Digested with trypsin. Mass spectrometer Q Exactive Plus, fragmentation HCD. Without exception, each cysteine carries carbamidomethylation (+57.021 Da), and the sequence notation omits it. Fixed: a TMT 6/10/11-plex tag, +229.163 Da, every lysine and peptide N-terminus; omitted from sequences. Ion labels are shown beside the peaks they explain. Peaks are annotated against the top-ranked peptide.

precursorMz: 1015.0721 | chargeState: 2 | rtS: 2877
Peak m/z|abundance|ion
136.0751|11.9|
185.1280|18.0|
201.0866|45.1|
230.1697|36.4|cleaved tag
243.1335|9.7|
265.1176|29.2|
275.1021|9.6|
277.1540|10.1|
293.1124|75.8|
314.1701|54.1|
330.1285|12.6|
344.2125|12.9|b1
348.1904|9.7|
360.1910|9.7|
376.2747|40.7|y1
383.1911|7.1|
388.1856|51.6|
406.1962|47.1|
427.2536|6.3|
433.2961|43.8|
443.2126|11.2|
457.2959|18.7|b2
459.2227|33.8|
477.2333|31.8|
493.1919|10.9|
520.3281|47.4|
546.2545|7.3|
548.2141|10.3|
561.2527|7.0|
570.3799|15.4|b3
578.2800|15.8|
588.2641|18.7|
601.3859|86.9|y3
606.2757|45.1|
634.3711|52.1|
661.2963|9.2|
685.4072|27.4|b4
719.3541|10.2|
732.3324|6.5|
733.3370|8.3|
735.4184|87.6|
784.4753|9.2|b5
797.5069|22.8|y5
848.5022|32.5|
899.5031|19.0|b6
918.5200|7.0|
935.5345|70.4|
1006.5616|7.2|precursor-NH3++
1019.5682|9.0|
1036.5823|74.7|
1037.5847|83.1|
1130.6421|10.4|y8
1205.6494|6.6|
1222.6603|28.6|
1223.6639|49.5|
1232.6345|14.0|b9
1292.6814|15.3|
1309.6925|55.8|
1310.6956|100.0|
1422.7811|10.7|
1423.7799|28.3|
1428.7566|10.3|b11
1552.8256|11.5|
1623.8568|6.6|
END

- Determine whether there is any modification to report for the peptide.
  None.

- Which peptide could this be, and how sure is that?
  NLIDVDFGEPVPQK, almost certain

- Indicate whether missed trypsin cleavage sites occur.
  Zero missed sites.

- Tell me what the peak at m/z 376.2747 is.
  The identity of the m/z 376.2747 peak is y1: the last residue (K), charge 1+.

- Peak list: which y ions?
  y1, y3, y5 and y8.

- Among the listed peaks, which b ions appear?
  b1, b2, b3, b4, b5, b6, b9 and b11.